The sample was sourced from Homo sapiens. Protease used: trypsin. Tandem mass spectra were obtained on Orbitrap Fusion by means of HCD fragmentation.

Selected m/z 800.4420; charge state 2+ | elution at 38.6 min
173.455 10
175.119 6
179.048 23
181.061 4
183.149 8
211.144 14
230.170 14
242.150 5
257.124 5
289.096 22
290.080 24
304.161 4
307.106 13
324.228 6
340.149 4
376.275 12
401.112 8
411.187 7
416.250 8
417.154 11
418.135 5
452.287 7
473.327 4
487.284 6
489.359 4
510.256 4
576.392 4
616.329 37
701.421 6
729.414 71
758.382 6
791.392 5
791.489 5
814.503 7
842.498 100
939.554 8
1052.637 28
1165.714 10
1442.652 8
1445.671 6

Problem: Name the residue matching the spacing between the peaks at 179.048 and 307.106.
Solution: Difference 128.058, in line with glutamine (Q) (residue mass 128.059).

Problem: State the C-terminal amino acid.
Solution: C, cysteine.

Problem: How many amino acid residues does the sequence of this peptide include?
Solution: 11 residues long.

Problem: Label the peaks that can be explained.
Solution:
* 179.048 = y1 +C[Carbamidomethyl]
* 307.106 = y2 +Q
* 758.382 = y6
* 416.250 = b1 +[TMT6plex]-W
* 487.284 = b2 +A
* 616.329 = b3 +E
* 729.414 = b4 +L
* 842.498 = b5 +L
* 939.554 = b6 +P
* 1052.637 = b7 +L
* 1165.714 = b8 +L
* 289.096 = y2-H2O
* 290.080 = y2-NH3
* 417.154 = y3-H2O
* 418.135 = y3-NH3
* 701.421 = a4
* 814.503 = a5
* 183.149 = int(LP-CO)
* 211.144 = int(LP)
* 242.150 = int(LQ)
* 257.124 = int(QQ)
* 324.228 = int(LLP)
* 452.287 = int(PLLQ)
* 230.170 = whole tag

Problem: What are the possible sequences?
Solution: [TMT6plex]-WAELLPLLQQC[Carbamidomethyl] 0.99

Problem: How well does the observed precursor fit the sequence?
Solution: The computed m/z is 800.4419; the error is therefore +0.1 ppm.

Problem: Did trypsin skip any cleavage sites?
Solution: Zero missed sites.

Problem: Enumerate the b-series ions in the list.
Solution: b1, b2, b3, b4, b5, b6, b7 and b8.